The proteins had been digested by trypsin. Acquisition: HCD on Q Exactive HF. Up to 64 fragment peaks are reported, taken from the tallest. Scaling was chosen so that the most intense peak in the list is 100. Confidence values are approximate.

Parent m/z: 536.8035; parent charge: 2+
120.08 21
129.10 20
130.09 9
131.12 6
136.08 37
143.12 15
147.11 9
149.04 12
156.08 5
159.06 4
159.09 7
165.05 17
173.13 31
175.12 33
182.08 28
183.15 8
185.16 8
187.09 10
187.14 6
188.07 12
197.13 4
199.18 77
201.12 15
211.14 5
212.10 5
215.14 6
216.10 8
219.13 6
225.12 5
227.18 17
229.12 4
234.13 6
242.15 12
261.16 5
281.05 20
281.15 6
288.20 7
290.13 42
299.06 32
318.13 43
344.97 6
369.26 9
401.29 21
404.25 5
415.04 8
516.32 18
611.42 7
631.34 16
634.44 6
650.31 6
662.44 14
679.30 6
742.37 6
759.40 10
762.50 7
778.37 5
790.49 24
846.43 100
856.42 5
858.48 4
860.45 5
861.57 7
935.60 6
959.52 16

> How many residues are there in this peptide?
Peptide length = 9 residues.

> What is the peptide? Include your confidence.
ILSQDDLLR
Match probability: 99%

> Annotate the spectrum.
m/z 846.43: y7
m/z 199.18: a2
m/z 175.12: y1
m/z 401.29: y3
m/z 516.32: y4
m/z 227.18: b2
m/z 631.34: y5
m/z 959.52: y8
m/z 759.40: y6
m/z 288.20: y2
m/z 742.37: y6-NH3

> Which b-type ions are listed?
b2.